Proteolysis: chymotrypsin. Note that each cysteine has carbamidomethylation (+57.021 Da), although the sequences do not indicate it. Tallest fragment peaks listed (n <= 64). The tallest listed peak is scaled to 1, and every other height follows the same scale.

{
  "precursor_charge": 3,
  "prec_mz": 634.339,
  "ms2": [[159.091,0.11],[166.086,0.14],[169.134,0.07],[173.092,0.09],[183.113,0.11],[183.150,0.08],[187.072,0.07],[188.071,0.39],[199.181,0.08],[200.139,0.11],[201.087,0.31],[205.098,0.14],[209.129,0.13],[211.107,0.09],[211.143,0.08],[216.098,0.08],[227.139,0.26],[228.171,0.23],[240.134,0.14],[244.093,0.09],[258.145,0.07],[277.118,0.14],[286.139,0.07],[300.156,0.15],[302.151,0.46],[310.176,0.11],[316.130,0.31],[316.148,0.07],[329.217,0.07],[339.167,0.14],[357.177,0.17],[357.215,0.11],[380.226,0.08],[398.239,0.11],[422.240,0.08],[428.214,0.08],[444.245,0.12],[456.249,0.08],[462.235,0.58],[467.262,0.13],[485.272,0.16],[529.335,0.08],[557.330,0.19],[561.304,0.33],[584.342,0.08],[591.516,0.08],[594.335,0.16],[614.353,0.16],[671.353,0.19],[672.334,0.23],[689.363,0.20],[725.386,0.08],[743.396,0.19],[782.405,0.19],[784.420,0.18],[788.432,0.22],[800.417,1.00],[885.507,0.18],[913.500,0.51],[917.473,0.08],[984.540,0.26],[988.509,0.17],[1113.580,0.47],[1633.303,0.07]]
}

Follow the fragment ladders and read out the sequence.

At charge 3+, a precursor m/z of 634.339 gives a neutral mass of 1899.995 Da.

y series, C-terminal residue first, counted from water plus a proton (19.018):
y1 205.098: +186.080 = W
y3 462.235: +257.137 = a gap (could be E + K, or R + T, in either order)
y4 561.304: +99.069 = V
y5 689.363: +128.059 = Q
y6 788.432: +99.069 = V
y7 917.473: +129.041 = E
y8 988.509: +71.036 = A
Gap from the last y ion to MH+: 912.49 = a stretch that the mass alone does not identify

The b ions, taken from the N-terminus, build up from a proton (1.007):
b 329.217: +328.210 = a stretch that the mass alone does not identify
b 444.245: +115.028 = D
b 557.330: +113.085 = L/I
b 614.353: +57.023 = G
b 743.396: +129.043 = E
b 800.417: +57.021 = G
b 913.500: +113.083 = L/I
b 984.540: +71.040 = A
b 1113.580: +129.040 = E

Result: <328.210>DLGEGLAEVQV<257.137>W, incomplete where a mass is shown. Read L as L or I.

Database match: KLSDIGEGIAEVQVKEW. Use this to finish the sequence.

328.210 = KLS (calculated 328.211)
257.137 = KE (calculated 257.138)
Its calculated mass is 1899.994 Da, and the precursor gives 1899.995.

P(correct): 0.99
Interpreted peaks:
  205.098 y1
  462.235 y3
  561.304 y4
  689.363 y5
  788.432 y6
  917.473 y7
  988.509 y8
  329.217 b3
  444.245 b4
  557.330 b5
  614.353 b6
  743.396 b7
  800.417 b8
  913.500 b9
  984.540 b10
  1113.580 b11
  316.130 y2-H2O
  671.353 y5-H2O
  672.334 y5-NH3
  725.386 b7-H2O
  782.405 b8-H2O
  529.335 a5
  885.507 a9
  173.092 AE-CO internal
  187.072 GE internal
  201.087 AE internal
  228.171 VK internal
  240.134 KE-H2O internal
  244.093 GEG internal
  258.145 KE internal
  286.139 DIG internal
  300.156 IGE internal
  316.148 LSD internal
  339.167 EVQ-H2O internal
  357.177 EVQ internal
  357.215 VKE internal
  428.214 AEVQ internal
  456.249 EVQV internal
  485.272 QVKE internal
  159.091 immonium W